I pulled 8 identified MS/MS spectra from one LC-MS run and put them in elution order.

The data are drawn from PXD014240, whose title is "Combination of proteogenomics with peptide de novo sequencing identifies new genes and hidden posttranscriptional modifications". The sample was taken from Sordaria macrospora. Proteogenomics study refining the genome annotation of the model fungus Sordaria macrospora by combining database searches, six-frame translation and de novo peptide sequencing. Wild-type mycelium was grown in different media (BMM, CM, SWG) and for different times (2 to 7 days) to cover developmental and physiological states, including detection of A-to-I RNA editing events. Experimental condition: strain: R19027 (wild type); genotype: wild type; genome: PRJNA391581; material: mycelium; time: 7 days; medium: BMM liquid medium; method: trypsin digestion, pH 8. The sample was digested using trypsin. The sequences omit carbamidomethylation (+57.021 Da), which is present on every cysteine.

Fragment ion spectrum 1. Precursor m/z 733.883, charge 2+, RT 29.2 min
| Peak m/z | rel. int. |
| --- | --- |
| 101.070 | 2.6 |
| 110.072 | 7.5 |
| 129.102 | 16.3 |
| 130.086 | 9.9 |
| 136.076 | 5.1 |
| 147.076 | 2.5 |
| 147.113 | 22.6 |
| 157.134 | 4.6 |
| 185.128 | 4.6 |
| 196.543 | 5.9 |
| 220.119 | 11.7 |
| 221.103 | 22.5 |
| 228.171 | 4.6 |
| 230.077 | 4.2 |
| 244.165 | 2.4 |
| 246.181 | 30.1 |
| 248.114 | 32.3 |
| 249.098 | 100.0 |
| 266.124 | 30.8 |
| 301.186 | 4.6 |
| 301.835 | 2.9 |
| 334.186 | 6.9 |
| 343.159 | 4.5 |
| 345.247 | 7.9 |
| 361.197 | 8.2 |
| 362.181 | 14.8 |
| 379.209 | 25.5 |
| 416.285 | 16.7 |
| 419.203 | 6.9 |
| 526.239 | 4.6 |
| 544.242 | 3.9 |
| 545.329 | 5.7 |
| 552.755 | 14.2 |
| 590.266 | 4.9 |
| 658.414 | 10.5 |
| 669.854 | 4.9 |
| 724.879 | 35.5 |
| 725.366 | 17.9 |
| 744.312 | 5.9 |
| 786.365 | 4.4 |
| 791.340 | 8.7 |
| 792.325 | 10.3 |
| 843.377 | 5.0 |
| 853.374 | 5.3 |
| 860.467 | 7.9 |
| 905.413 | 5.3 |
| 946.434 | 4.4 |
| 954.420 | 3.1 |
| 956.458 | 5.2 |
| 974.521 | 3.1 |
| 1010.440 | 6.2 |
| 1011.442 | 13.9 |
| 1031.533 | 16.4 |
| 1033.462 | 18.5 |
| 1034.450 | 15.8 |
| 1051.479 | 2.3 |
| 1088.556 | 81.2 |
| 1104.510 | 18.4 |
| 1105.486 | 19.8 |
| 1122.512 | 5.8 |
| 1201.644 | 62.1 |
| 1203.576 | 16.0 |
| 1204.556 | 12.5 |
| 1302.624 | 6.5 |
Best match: QHIGGNSDLEAVVK
Chance of being right: 99%
Also possible: none
Formula: C62H103N19O22 | Matched intensity: 84%
Annotation:
y1 147.11
y2 246.18
y3 345.25
y4 416.29
y5 545.33
y6 658.41
y8 860.47
y9 974.52
y10 1031.53
y11 1088.56
y12 1201.64
y13²⁺ 669.85
b2 266.12
b3 379.21
b10 1051.48
b10²⁺ 526.24
b11 1122.51
y1-H2O 129.10
y1-NH3 130.09
y2-H2O 228.17
b2-H2O 248.11
b2-NH3 249.10
b3-H2O 361.20
b3-NH3 362.18
b4-NH3 419.20
b6-NH3 590.27
b8-H2O 791.34
b8-NH3 792.33
b9-NH3 905.41
b10-H2O 1033.46
b10-NH3 1034.45
b11-H2O 1104.51
b11-NH3 1105.49
b11-H2O²⁺ 552.76
b12-H2O 1203.58
b12-NH3 1204.56
b13-H2O 1302.62
a1 101.07
precursor-H2O²⁺ 724.88
precursor-NH3²⁺ 725.37
immonium H 110.07

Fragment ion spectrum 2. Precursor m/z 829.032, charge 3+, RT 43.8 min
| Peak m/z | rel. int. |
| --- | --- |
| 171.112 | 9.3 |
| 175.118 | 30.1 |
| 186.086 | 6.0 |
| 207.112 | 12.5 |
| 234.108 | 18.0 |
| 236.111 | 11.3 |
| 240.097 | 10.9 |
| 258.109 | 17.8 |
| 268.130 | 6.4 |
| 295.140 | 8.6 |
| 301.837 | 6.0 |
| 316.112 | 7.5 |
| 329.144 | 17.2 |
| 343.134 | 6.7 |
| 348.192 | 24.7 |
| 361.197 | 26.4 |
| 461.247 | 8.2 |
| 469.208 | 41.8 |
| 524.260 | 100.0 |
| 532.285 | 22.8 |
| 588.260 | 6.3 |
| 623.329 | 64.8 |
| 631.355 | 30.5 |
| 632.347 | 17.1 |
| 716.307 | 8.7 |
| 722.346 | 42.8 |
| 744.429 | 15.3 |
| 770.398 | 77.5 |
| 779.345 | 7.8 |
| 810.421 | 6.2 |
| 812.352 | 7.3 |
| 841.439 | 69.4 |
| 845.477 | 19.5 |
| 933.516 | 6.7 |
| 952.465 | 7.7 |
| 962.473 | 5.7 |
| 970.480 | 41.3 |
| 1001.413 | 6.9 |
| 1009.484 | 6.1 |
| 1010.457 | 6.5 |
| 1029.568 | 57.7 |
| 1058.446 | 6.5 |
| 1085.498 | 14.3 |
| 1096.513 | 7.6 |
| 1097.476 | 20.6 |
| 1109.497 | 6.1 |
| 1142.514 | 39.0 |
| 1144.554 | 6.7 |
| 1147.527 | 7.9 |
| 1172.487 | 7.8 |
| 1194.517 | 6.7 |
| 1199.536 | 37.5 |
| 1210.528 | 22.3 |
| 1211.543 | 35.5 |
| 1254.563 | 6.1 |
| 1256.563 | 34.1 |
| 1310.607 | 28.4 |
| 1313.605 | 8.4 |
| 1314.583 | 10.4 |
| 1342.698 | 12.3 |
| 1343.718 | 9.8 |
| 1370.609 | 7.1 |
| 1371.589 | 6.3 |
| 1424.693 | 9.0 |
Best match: KDSEQQGGGGGGGGGGGGDEAFVYWR
Chance of being right: 99%
Also possible: none
Formula: C104H149N33O39 | Matched intensity: 51%
Annotation:
y1 175.12
y2 361.20
y3 524.26
y4 623.33
y5 770.40
y6 841.44
y7 970.48
y8 1085.50
y9 1142.51
y10 1199.54
y11 1256.56
y12 1313.61
y13 1370.61
b5 588.26
b11 1001.41
b12 1058.45
b14 1172.49
y7-H2O 952.47
b8-H2O 812.35
QG internal 186.09
EQ-H2O internal 240.10
EQ internal 258.11
DEA internal 316.11

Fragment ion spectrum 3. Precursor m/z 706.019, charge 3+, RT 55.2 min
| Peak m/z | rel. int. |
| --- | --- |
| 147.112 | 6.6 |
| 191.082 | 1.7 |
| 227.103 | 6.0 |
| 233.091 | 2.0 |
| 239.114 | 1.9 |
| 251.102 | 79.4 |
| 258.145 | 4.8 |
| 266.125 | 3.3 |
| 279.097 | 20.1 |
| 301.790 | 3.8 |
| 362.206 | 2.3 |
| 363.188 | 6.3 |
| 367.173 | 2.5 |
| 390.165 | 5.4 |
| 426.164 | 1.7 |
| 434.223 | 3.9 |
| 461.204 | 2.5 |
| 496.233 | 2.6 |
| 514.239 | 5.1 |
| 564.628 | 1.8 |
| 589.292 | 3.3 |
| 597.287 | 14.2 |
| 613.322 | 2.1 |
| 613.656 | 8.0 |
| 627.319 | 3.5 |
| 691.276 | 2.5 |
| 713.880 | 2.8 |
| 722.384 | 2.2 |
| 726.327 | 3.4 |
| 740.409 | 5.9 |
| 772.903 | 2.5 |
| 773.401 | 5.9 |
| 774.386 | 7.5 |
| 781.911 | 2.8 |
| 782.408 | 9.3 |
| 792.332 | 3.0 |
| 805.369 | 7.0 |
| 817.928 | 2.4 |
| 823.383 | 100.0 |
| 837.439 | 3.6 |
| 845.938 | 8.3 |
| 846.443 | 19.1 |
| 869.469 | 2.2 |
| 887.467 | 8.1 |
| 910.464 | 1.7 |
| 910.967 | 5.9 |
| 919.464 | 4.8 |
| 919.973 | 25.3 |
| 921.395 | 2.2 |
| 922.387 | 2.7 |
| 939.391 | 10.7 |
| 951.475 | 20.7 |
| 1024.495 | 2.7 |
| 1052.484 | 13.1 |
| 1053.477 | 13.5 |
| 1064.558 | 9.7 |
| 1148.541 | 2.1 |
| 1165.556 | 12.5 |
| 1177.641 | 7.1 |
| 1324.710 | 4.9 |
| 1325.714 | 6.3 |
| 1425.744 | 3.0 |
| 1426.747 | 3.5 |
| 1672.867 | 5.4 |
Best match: DYFGAHTFLIKPEYASEK
Chance of being right: 99%
Also possible: none
Formula: C100H142N22O29 | Matched intensity: 74%
Annotation:
y1 147.11
y3 363.19
y4 434.22
y5 597.29
y6 726.33
y7 823.38
y8 951.48
y9 1064.56
y10 1177.64
y11 1324.71
y12 1425.74
y13²⁺ 781.91
y15²⁺ 845.94
y16²⁺ 919.46
y16³⁺ 613.32
b2 279.10
b3 426.16
b6 691.28
b7 792.33
b8 939.39
b9 1052.48
b10 1165.56
y2-H2O 258.15
y7-H2O 805.37
y13-H2O²⁺ 772.90
y13-NH3²⁺ 773.40
y15-H2O 1672.87
y16-H2O²⁺ 910.46
y16-NH3²⁺ 910.97
b8-H2O 921.40
a2 251.10
PE internal 227.10
HT internal 239.11
GAH internal 266.13
TFL internal 362.21
GAHT internal 367.17
PEY internal 390.17
PEYA internal 461.20
y11 13C 1325.71
y12 13C 1426.75

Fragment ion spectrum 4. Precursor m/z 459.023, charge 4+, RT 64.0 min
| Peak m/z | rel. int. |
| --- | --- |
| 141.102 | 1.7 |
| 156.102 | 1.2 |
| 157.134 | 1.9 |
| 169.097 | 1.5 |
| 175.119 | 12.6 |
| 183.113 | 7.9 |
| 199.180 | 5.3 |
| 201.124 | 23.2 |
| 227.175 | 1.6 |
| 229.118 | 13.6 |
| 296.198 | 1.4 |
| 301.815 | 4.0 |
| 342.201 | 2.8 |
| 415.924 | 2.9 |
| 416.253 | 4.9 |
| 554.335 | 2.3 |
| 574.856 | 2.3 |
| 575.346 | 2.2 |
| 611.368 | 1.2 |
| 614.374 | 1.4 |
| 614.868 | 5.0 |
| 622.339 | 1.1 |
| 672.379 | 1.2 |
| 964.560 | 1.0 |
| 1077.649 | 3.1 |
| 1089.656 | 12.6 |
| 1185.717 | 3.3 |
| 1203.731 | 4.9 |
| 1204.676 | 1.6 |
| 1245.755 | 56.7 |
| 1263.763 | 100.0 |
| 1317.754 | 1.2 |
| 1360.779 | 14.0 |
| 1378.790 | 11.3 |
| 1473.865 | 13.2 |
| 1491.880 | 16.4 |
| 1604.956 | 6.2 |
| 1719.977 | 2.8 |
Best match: LDILDPALLRPGRIDR
Chance of being right: 90%
Also possible: none
Formula: C81H141N25O23 | Matched intensity: 82%
Annotation:
y1 175.12
y11 1263.76
y12 1378.79
y13 1491.88
y14 1604.96
y15 1719.98
b2 229.12
b3 342.20
b9 964.56
y10-H2O²⁺ 574.86
y10-NH3²⁺ 575.35
y11-H2O 1245.76
y12-H2O 1360.78
y13-H2O 1473.87
a2 201.12
PA-CO internal 141.10
PA internal 169.10
IL-CO internal 199.18
IL internal 227.18

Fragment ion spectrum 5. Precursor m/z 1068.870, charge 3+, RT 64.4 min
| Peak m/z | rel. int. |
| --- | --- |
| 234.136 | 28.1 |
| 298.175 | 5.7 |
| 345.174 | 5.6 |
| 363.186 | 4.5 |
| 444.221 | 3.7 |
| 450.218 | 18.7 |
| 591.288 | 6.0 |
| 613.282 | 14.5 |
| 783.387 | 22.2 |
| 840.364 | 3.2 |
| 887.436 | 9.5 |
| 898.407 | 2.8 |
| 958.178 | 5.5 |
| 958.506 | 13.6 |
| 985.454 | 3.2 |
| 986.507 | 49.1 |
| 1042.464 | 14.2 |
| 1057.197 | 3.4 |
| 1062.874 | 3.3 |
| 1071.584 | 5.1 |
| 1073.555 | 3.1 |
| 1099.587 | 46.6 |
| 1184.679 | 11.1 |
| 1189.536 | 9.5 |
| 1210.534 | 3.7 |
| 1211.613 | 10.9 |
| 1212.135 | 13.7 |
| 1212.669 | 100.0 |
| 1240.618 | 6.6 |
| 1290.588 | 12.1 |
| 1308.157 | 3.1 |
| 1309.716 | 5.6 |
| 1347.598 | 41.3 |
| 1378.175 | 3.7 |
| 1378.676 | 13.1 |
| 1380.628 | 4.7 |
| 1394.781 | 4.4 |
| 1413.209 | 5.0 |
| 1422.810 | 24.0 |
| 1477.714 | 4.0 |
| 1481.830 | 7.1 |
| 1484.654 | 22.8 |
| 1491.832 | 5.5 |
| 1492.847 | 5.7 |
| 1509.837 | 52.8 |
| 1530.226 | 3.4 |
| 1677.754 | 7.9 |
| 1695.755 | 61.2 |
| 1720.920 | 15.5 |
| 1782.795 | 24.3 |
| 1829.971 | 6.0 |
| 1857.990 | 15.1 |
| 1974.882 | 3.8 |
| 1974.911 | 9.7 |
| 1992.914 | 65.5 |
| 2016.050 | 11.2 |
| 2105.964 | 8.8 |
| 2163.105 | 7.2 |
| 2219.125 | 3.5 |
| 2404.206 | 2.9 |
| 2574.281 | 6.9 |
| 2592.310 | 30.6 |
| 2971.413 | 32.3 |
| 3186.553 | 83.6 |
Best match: GFETRPAQVILPLSPNHGTFGSDGLYSESK
Chance of being right: 99%
Also possible: none
Formula: C143H218N38O46 | Matched intensity: 81%
Annotation:
y3 363.19
y4 450.22
y5 613.28
y7 783.39
y8 898.41
y9 985.45
y10 1042.46
y11 1189.54
y12 1290.59
y13 1347.60
y14 1484.65
y16 1695.76
y17 1782.80
y19 1992.91
y21 2219.13
b5 591.29
b8 887.44
b8²⁺ 444.22
b9 986.51
b10 1099.59
b11 1212.67
b12 1309.72
b13 1422.81
b14 1509.84
b16 1720.92
b17 1857.99
b19 2016.05
b20 2163.11
b23²⁺ 1211.61
b25 2592.31
b26²⁺ 1378.18
b28 2971.41
y3-H2O 345.17
y16-H2O 1677.75
y19-H2O 1974.91
b14-H2O 1491.83
b20-NH3²⁺ 1073.56
b23-H2O 2404.21
b25-H2O 2574.28
b27-NH3²⁺ 1413.21
b28-NH3²⁺ 1477.71
a9 958.51
a10 1071.58
a11 1184.68
precursor-H2O³⁺ 1062.87
PLS internal 298.18
b14-H2O 13C 1492.85

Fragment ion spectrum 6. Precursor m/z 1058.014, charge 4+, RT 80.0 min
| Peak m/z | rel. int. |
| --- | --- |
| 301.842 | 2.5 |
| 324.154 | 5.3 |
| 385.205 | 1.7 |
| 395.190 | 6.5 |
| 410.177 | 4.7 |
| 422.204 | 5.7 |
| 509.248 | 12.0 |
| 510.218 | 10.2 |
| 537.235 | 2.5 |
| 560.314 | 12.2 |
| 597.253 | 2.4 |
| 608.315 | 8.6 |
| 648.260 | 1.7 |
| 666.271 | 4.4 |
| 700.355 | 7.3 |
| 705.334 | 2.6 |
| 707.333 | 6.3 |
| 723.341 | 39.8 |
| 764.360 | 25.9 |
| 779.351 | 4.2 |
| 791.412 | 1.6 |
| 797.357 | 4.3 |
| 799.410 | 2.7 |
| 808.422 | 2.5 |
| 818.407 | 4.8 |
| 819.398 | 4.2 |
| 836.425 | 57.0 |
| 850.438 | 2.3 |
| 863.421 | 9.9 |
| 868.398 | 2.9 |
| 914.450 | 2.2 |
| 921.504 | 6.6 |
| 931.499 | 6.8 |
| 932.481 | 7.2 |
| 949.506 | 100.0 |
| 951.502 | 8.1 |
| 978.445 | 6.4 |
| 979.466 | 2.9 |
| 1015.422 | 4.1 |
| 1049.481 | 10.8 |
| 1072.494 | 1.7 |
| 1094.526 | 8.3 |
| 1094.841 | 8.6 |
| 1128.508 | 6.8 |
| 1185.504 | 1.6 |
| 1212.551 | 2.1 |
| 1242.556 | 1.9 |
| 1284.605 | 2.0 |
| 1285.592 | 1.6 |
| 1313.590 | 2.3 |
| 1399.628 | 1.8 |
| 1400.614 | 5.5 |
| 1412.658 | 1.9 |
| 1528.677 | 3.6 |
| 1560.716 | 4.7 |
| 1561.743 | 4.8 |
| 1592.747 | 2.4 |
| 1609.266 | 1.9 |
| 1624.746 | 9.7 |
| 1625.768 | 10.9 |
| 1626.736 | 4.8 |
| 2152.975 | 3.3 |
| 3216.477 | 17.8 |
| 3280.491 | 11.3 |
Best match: HSNAVVDILPPEADSSIAM[Oxidation]LGVDEKPDVTYADVGGLDM[Oxidation]QK
Chance of being right: 90%
Also possible: none
Formula: C181H290N46O66S2 | Matched intensity: 72%
Annotation:
y3 422.20
y4 537.24
y6 707.33
y7 764.36
y8 863.42
y9 978.45
y10 1049.48
y11 1212.55
y12 1313.59
y13 1412.66
y15 1624.75
y20 2152.98
y31 3280.49
b4 410.18
b5 509.25
b6 608.32
b7 723.34
b8 836.43
b9 949.51
y7-CH4SO 700.36
y9-CH4SO 914.45
y16-NH3²⁺ 868.40
b7-H2O 705.33
b8-H2O 818.41
b8-NH3 819.40
b9-H2O 931.50
b9-NH3 932.48
a8 808.42
PPE internal 324.15
AVVD internal 385.21
PPEA internal 395.19
PPEAD internal 510.22
PPEADS internal 597.25

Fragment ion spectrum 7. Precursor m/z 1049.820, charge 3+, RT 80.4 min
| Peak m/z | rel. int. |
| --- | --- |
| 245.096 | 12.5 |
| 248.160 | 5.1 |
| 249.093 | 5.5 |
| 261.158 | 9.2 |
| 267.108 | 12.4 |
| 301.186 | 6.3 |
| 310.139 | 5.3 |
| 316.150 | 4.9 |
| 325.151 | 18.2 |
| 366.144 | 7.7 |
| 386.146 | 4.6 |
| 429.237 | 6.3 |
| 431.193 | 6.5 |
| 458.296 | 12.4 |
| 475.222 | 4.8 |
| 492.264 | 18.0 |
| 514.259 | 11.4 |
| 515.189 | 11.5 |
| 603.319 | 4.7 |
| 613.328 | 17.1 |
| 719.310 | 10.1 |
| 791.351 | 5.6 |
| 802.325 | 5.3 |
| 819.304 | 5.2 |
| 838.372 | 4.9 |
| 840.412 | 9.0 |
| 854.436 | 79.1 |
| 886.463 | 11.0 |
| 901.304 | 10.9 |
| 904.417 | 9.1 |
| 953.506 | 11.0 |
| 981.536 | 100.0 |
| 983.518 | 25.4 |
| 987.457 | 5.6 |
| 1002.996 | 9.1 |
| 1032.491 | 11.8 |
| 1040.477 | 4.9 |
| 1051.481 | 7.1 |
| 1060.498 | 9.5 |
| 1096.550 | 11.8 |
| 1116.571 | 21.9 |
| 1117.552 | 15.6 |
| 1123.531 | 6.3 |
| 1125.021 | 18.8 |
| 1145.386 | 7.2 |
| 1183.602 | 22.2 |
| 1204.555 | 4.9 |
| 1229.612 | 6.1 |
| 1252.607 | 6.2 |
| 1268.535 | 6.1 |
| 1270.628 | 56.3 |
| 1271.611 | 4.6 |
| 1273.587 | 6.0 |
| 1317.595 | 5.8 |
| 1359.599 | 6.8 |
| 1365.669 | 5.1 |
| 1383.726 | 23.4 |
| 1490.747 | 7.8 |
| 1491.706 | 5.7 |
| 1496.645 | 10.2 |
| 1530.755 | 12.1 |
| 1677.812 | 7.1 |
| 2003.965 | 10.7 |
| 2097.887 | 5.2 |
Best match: TM[Oxidation]HELYLFPFADAVHSNVASVMCSYNK
Chance of being right: 90%
Also possible: none
Formula: C140H207N35O42S3 | Matched intensity: 10%
Annotation:
y2 261.16
y6 802.33
y12 1359.60
y13 1496.65
b2 249.09
b3 386.15
b4 515.19
b6 791.35
b7 904.42
b8 1051.48
y19-NH3²⁺ 1040.48

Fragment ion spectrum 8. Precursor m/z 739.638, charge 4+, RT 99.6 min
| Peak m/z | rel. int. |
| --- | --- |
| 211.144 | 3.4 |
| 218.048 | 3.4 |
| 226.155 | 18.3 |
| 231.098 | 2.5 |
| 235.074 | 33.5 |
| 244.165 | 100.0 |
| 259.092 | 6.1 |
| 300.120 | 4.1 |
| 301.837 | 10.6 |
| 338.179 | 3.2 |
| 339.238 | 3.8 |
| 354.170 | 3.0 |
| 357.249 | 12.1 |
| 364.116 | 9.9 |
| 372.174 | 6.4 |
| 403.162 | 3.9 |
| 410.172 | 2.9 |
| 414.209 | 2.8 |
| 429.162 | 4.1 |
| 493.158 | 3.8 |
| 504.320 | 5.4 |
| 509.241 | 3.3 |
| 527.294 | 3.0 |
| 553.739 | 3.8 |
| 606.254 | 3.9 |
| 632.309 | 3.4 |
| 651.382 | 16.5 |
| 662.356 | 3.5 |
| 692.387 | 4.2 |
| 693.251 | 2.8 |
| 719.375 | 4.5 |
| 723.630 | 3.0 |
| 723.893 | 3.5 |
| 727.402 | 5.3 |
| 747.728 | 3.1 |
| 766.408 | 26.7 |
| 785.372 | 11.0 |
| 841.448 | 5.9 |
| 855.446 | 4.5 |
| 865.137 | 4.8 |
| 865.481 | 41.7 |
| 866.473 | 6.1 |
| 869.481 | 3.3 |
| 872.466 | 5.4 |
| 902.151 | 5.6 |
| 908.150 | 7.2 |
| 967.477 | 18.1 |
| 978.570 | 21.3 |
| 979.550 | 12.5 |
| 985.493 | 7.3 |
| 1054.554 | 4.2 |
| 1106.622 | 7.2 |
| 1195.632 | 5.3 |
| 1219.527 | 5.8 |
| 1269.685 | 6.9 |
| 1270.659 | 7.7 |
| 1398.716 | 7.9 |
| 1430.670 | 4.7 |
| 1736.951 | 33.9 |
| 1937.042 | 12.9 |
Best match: SM[Oxidation]EEIYLHSLPIKEYQIVDFFLPK
Chance of being right: 99%
Also possible: none
Formula: C140H211N29O39S | Matched intensity: 70%
Annotation:
y2 244.17
y3 357.25
y4 504.32
y5 651.38
y6 766.41
y7 865.48
y8 978.57
y9 1106.62
y10 1269.69
y11 1398.72
y14 1736.95
y16 1937.04
b2 235.07
b3 364.12
b4 493.16
b5 606.25
b9²⁺ 553.74
y2-H2O 226.16
y3-H2O 339.24
b3-CH4SO 300.12
b4-CH4SO 429.16
precursor-CH4SO⁴⁺ 723.63
LP internal 211.14
EE-CO internal 231.10
EE internal 259.09
LHS internal 338.18
EEI internal 372.17
DFF internal 410.17
VDFF internal 509.24
IYLH internal 527.29